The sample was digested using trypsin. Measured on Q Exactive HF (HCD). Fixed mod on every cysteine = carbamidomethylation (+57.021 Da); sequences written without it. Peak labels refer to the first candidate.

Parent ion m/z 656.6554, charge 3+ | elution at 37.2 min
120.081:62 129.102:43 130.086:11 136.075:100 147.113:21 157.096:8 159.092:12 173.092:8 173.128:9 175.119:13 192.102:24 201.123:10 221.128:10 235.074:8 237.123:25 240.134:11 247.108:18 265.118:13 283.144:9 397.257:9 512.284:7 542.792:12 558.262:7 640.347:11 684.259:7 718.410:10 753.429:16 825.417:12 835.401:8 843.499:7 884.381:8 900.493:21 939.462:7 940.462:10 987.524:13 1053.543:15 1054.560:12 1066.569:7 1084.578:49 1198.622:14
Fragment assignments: 147.113 [y1+], 397.257 [y3+], 512.284 [y4+], 640.347 [y5+], 753.429 [y6+], 900.493 [y7+], 987.524 [y8+], 1084.578 [y9+], 542.792 [y9++], 1198.622 [y10+], 265.118 [b2+], 884.381 [b8+], 129.102 [y1-H2O+], 130.086 [y1-NH3+], 1066.569 [y9-H2O+], 247.108 [b2-H2O+], 237.123 [a2+], 173.092 [TA internal], 173.128 [SL-CO internal], 201.123 [SL internal], 235.074 [SM(+15.99) internal], 120.081 [imm(F)], 136.075 [imm(Y)]
Proposed peptide: YTASM(+15.99)SLNPSFLQDHLK (confident)
Monoisotopic mass: 1966.9459 Da
Precursor mass error: -0.8 ppm
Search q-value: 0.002
Neutral mass: 1966.944 Da